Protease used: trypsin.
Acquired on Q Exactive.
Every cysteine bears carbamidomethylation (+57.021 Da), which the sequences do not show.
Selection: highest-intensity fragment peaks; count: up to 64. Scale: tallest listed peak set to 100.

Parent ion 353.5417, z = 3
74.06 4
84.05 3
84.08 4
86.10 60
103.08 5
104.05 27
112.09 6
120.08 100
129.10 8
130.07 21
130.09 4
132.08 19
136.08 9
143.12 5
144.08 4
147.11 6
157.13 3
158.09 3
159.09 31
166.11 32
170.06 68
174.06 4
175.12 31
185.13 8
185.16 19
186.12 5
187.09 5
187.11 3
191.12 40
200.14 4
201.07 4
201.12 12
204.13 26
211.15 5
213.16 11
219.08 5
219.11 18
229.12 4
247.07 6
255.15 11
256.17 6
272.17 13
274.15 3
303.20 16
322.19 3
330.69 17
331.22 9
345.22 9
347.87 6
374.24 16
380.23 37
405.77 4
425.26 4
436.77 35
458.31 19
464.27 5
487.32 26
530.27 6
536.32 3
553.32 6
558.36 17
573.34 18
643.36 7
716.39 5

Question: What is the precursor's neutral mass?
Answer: Computed: 1057.603 Da. Method: (m/z − 1.00728) × 3.

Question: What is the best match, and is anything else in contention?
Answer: WIVLTDRR, probability 99%

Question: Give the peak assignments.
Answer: T immonium at 74.06 | L/I immonium at 86.10 | R-NH3 immonium at 112.09 | y1-NH3 at 158.09 | W immonium at 159.09 | y2++ at 166.11 | y1 at 175.12 | a2 at 272.17 | y4++ at 274.15 | y5++ at 330.69 | precursor-NH3+++ at 347.87 | y6++ at 380.23 | y7++ at 436.77 | y4-NH3 at 530.27 | y5-NH3 at 643.36